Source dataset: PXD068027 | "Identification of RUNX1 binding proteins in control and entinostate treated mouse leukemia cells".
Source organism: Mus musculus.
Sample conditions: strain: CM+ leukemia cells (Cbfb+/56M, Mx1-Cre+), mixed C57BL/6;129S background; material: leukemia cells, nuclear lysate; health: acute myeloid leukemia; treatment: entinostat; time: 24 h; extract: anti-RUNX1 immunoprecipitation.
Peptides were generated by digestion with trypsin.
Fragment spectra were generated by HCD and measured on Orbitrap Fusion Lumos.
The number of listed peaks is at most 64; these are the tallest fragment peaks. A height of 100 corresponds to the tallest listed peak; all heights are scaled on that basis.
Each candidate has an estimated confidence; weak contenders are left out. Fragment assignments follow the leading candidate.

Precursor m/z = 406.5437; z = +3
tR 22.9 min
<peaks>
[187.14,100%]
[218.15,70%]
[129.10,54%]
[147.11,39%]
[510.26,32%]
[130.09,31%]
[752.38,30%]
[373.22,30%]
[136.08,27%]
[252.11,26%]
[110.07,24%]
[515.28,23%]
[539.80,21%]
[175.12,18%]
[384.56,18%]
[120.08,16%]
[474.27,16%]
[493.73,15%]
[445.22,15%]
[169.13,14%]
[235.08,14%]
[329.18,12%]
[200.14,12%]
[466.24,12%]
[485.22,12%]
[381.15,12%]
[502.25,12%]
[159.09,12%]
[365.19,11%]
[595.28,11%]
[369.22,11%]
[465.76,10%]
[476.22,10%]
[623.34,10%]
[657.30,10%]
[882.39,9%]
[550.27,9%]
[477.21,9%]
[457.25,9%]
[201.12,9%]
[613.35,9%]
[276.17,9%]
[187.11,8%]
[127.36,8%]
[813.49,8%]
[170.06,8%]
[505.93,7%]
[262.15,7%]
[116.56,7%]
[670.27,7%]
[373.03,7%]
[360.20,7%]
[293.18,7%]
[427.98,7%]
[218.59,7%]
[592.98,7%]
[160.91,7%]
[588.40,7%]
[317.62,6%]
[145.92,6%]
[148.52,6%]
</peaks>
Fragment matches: 110.07 H immonium, 129.10 y1-H2O, 130.09 y1-NH3, 136.08 Y immonium, 147.11 y1, 187.14 a2, 200.14 y2-H2O, 201.12 y2-NH3, 218.15 y2, 252.11 int(NH), 329.18 b3, 365.19 int(LNH), 381.15 int(NHE), 445.22 y7++, 466.24 b4, 493.73 y8-NH3++, 502.25 y8++, 510.26 y4, 550.27 y9-NH3++, 595.28 b5, 623.34 y5, 752.38 y6
Leading candidate: TLNHEIYEAK (confidence 99%)
Modified residues: none; Theoretical neutral mass: 1216.6088 Da; Error: +0.4 ppm; Explained intensity: 58%; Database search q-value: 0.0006; From protein: Amine oxidase [flavin-containing] B (Maob, Q8BW75); Residues: 249-258; Protein's organism: Mus musculus; Precursor neutral mass: 1216.609 Da; Residues whose order the peaks leave open: T1-L2, Y7-E8